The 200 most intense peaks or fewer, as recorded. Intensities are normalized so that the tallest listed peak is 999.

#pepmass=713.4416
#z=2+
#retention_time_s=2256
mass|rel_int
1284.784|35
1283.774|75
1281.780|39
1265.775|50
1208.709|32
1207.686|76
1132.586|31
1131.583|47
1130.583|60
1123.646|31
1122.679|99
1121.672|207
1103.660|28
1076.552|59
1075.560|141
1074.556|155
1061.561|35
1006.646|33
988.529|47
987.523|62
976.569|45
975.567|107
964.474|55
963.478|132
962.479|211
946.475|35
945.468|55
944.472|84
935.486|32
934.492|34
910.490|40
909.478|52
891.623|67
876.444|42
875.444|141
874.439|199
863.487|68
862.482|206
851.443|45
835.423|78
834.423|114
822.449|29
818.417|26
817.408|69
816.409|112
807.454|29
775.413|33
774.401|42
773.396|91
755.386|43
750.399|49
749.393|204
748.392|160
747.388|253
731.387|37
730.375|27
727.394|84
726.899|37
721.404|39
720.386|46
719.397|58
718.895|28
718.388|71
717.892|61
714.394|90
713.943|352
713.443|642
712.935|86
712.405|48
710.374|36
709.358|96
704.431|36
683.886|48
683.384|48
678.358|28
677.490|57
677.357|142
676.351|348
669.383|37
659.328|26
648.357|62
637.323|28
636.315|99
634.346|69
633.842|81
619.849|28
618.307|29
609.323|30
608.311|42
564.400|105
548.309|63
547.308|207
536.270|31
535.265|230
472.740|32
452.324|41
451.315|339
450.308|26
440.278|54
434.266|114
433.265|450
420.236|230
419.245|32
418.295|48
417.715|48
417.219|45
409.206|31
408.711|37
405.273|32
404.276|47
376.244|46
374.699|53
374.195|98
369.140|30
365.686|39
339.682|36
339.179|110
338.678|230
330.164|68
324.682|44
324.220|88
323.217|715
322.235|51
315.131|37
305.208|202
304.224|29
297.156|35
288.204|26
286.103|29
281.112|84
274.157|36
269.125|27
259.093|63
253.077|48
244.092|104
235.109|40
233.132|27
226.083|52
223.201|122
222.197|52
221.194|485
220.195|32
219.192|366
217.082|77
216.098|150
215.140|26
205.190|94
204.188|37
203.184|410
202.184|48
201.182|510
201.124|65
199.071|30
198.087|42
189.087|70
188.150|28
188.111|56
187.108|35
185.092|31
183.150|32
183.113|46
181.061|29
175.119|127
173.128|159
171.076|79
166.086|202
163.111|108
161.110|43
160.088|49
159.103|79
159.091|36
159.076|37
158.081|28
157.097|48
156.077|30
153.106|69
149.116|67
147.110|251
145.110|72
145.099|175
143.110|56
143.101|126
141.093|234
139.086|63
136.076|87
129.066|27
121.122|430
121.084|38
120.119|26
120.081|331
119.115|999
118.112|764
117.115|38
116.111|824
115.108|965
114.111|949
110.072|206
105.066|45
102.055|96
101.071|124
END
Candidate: (itraq8)-DDTLLLK(itraq8), 90%
Elemental formula: C50[13C]14H112N14[15N]2O19
Cleavages seen: 6 of 6
Labelled peaks: 114.111 = reporter ion | 115.108 = reporter ion | 116.111 = reporter ion | 117.115 = reporter ion | 118.112 = reporter ion | 119.115 = reporter ion | 120.119 = reporter ion | 121.122 = reporter ion | 420.236 = b1 | 451.315 = y1 | 535.265 = b2 | 536.270 = b2 13C | 564.400 = y2 | 608.311 = a3 | 618.307 = b3-H2O | 636.315 = b3 | 637.323 = b3 13C | 677.490 = y3 | 704.431 = precursor-H2O++ | 713.443 = precursor++ | 713.943 = precursor++ 13C | 721.404 = a4 | 731.387 = b4-H2O | 749.393 = b4 | 750.399 = b4 13C | 862.482 = b5 | 863.487 = b5 13C | 891.623 = y5 | 975.567 = b6 | 976.569 = b6 13C | 1006.646 = y6

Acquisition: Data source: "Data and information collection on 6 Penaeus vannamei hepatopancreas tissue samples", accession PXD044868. The specimen is from Penaeus vannamei. The sample: material: hepatopancreas; treatment: white spot syndrome virus infection; time: 12 h post infection. Proteins were cut into peptides with trypsin. Instrument used: Q Exactive HF.